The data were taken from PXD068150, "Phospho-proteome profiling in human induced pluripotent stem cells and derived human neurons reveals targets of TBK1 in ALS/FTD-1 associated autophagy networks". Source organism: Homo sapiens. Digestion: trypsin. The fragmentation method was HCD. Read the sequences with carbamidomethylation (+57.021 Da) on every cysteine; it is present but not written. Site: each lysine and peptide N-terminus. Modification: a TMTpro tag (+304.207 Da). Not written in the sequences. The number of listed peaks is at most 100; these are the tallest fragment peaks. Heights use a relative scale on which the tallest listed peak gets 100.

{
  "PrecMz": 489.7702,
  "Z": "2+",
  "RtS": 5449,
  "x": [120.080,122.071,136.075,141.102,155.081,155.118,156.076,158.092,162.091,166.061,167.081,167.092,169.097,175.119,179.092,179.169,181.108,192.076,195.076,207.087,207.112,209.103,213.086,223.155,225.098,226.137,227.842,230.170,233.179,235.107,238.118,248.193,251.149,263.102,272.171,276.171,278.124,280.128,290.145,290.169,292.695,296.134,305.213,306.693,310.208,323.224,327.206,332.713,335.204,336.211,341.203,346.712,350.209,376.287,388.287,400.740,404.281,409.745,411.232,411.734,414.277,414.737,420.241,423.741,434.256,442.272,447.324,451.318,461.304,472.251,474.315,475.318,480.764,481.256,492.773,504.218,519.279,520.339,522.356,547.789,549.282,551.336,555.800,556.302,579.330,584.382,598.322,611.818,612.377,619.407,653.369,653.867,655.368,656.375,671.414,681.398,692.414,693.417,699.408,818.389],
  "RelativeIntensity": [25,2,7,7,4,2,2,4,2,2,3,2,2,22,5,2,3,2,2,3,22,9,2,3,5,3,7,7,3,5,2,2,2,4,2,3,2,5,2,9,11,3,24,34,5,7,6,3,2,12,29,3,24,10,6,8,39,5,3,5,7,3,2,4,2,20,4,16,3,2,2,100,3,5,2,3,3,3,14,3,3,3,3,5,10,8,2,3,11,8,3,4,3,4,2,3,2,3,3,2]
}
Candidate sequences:
1) VAHSGFG (confidence 0.75)
2) another sequence or form (confidence 0.25)
Precursor neutral mass: 977.526 Da
What each peak is: 120.080 -> immonium F, 278.124 -> internal AHS-H2O, 280.128 -> y3, 296.134 -> internal AHS, 305.213 -> tag ion, 341.203 -> b4-H2O^2, 350.209 -> b4^2, 376.287 -> a1, 404.281 -> b1, 447.324 -> a2, 475.318 -> b2, 480.764 -> precursor-H2O^2, 481.256 -> precursor-NH3^2, 504.218 -> y5, 584.382 -> a3, 612.377 -> b3, 671.414 -> a4, 681.398 -> b4-H2O, 699.408 -> b4